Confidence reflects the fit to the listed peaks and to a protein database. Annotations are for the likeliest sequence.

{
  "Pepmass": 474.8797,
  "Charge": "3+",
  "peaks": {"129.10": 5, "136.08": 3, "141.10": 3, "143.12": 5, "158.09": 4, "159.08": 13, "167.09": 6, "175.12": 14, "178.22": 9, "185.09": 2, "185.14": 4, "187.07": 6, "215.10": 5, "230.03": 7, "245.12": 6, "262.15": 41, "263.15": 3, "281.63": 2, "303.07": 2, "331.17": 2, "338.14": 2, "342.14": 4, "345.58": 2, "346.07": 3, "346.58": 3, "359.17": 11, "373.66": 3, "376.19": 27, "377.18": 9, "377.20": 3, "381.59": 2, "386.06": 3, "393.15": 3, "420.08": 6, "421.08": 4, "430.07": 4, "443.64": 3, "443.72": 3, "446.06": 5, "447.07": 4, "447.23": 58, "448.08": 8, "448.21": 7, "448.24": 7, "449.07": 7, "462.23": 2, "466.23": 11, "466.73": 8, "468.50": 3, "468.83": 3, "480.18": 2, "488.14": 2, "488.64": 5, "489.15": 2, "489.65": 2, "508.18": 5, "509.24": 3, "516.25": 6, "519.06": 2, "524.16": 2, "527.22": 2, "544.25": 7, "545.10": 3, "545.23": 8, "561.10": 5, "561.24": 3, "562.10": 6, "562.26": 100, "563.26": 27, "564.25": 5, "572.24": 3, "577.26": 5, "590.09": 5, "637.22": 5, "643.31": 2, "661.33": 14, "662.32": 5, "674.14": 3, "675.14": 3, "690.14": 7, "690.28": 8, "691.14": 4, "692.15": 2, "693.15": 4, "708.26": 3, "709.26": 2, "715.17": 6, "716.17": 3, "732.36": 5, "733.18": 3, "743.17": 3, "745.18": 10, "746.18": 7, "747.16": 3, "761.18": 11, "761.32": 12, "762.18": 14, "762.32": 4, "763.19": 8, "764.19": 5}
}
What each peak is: nothing assigned
Candidates: no confident match
Observed mass: 1421.617 Da

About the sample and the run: Organism: Plasmodium berghei anka. The sample: strain: ANKA; extract: anti-HA co-immunoprecipitation. Fragment tolerance: 0.5 m/z.